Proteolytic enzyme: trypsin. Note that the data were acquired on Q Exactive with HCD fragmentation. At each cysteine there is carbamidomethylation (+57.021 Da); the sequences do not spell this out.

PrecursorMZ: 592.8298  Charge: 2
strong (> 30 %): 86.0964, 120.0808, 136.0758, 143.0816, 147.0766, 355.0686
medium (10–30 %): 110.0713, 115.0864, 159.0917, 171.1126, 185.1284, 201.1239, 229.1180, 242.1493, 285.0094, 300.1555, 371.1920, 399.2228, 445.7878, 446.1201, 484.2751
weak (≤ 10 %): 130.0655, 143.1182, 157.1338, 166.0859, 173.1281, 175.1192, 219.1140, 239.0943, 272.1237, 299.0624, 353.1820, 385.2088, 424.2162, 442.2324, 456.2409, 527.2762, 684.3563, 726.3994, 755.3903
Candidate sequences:
1. IDIAAIEAAVAAG [highly likely, 90%]
Molecular formula: C52H89N13O18 | Theoretical neutral mass: 1183.6449 Da | Error: +0.2 ppm | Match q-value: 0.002 | Stretches of unproven order: I1-D2, I3-A5, I6-E7, A8-A11, A12-G13
Annotation: [(86.0964, "imm L/I"), (147.0766, "y2"), (201.1239, "a2"), (229.1180, "b2"), (242.1493, "internal AAV"), (272.1237, "internal EAA"), (300.1555, "internal DIA"), (371.1920, "internal DIAA"), (385.2088, "internal AAIE"), (484.2751, "b5"), (726.3994, "b7")]